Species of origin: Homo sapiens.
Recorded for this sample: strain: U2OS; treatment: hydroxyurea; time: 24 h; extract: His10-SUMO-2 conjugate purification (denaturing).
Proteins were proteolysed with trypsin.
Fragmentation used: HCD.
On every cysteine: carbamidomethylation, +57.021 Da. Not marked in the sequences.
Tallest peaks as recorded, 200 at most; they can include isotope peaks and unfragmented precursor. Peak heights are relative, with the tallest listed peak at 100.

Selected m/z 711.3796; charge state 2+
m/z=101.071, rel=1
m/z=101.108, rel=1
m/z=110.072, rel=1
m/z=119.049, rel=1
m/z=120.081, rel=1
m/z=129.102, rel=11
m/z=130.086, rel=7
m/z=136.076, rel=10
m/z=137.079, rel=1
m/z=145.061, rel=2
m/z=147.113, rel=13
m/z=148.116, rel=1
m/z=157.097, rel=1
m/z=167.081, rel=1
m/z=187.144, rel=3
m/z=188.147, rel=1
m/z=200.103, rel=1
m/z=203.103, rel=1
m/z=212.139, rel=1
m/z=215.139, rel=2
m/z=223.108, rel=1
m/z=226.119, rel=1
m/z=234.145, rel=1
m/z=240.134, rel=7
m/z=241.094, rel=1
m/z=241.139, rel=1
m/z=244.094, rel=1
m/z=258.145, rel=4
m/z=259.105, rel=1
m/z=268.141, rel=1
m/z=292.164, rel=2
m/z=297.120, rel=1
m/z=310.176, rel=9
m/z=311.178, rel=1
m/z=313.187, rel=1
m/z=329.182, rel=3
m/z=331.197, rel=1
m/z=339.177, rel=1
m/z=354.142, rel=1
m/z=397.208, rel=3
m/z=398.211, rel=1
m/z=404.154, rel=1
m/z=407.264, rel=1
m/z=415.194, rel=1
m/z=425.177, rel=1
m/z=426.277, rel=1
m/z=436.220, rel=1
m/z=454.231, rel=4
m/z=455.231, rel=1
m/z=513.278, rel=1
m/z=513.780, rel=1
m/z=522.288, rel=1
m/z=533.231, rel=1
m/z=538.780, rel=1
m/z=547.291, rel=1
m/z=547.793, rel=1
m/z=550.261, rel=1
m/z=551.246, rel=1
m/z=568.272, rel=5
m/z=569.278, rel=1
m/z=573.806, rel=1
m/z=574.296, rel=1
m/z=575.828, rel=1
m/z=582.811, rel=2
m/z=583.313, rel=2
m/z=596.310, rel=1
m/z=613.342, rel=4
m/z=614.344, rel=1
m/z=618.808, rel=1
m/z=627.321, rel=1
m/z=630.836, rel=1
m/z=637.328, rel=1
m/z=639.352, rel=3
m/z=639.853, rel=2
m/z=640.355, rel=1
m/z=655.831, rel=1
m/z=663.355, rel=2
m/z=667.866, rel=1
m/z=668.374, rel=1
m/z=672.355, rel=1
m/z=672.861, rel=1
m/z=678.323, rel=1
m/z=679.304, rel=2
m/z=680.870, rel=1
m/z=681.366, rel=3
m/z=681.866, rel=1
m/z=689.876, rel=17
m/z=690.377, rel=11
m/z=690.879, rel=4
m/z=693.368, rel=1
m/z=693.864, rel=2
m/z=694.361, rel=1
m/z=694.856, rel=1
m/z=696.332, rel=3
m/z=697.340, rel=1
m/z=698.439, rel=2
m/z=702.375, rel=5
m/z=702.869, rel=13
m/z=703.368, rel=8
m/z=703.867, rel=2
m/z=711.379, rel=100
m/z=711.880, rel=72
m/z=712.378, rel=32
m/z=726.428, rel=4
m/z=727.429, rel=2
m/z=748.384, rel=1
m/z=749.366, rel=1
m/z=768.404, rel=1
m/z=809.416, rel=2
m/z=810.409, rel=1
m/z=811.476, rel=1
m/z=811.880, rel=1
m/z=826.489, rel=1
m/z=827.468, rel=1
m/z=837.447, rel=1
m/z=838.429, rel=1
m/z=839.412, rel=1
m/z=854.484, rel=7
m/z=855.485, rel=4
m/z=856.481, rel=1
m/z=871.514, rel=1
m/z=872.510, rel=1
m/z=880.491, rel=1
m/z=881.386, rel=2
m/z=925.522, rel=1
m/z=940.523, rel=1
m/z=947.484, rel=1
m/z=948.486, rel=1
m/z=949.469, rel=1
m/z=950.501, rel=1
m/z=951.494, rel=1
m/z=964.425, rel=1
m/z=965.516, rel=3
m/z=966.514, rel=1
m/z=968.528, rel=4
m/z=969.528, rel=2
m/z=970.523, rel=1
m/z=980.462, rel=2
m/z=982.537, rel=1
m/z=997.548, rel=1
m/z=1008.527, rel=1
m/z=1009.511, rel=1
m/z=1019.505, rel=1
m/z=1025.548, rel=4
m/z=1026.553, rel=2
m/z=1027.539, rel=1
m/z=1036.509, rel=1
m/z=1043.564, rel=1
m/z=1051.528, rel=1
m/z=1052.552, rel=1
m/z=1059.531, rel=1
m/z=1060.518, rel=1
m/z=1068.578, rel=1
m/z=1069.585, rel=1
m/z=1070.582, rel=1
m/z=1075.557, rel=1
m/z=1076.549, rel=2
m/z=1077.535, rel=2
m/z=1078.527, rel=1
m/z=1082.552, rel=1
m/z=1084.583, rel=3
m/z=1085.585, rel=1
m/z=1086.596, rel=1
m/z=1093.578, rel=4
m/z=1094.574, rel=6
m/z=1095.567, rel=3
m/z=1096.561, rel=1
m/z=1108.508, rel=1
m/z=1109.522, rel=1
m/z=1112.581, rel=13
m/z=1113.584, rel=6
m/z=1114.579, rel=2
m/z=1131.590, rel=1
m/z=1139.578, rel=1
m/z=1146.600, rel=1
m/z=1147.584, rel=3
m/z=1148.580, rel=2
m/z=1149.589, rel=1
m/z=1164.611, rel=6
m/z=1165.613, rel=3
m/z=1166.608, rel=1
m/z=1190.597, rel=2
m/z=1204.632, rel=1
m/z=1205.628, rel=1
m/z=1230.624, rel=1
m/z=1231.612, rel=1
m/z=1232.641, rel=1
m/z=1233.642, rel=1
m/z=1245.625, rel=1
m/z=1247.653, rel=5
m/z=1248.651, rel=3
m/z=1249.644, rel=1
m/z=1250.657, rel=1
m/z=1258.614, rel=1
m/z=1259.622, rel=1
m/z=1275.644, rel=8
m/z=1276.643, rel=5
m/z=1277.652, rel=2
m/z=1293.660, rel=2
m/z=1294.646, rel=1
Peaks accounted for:
147.11 → y1 +K
310.18 → y2 +Y
397.21 → y3 +S
454.23 → y4 +G
568.27 → y5 +N
696.33 → y6 +Q
809.42 → y7 +I
965.52 → y8 +R
1093.58 → y9 +Q
547.29 → y9++
1164.61 → y10 +A
582.81 → y10++
639.35 → y11++ +I
145.06 → b1 +(carb)-T
258.15 → b2 +I
329.18 → b3 +A
613.34 → b5 +QR
726.43 → b6 +I
854.48 → b7 +Q
968.53 → b8 +N
1025.55 → b9 +G
513.28 → b9++
1112.58 → b10 +S
1275.64 → b11 +Y
129.10 → y1-H2O
130.09 → y1-NH3
292.16 → y2-H2O
436.22 → y4-H2O
550.26 → y5-H2O
551.25 → y5-NH3
678.32 → y6-H2O
679.30 → y6-NH3
948.49 → y8-NH3
1075.56 → y9-H2O
1076.55 → y9-NH3
538.78 → y9-NH3++
1146.60 → y10-H2O
1147.58 → y10-NH3
573.81 → y10-H2O++
574.30 → y10-NH3++
630.84 → y11-NH3++
240.13 → b2-H2O
596.31 → b5-NH3
951.49 → b8-NH3
1008.53 → b9-NH3
1094.57 → b10-H2O
547.79 → b10-H2O++
1258.61 → b11-NH3
826.49 → a7
997.55 → a9
1084.58 → a10
1247.65 → a11
702.38 → precursor-H2O++
702.87 → precursor-NH3++
711.38 → precursor++
200.10 → int AQ
241.09 → int NGS-H2O
259.11 → int NGS
313.19 → int IAQ
101.07 → imm(Q)
101.11 → imm(K)
136.08 → imm(Y)
137.08 → imm(Y) isotope
148.12 → y1 isotope
241.14 → b2-H2O isotope
311.18 → y2 isotope
398.21 → y3 isotope
455.23 → y4 isotope
513.78 → b9++ isotope
569.28 → y5 isotope
583.31 → y10++ isotope
614.34 → b5 isotope
639.85 → y11++ isotope
640.36 → y11++ 2nd isotope
697.34 → y6 isotope
703.37 → precursor-NH3++ isotope
703.87 → precursor-NH3++ 2nd isotope
711.88 → precursor++ isotope
712.38 → precursor++ 2nd isotope
727.43 → b6 isotope
855.49 → b7 isotope
856.48 → b7 2nd isotope
966.51 → y8 isotope
969.53 → b8 isotope
1026.55 → b9 isotope
1085.59 → a10 isotope
1086.60 → a10 2nd isotope
1113.58 → b10 isotope
1114.58 → b10 2nd isotope
1148.58 → y10-NH3 isotope
1149.59 → y10-NH3 2nd isotope
1165.61 → y10 isotope
1166.61 → y10 2nd isotope
1248.65 → a11 isotope
1249.64 → a11 2nd isotope
1250.66 → a11 3rd isotope
1259.62 → b11-NH3 isotope
1276.64 → b11 isotope
1277.65 → b11 2nd isotope
Best candidate: (carb)-TIAQRIQNGSYK (0.99)
Modifications: carbamylation on the N-terminus | Elemental formula: C60H100N20O20 | Calculated monoisotopic mass: 1420.7423 Da | Precursor mass error: +1.7 ppm | Intensity explained: 82% | Backbone bonds with an ion: 11 of 11 | Taxon: Homo sapiens | Residues whose order the peaks leave open: none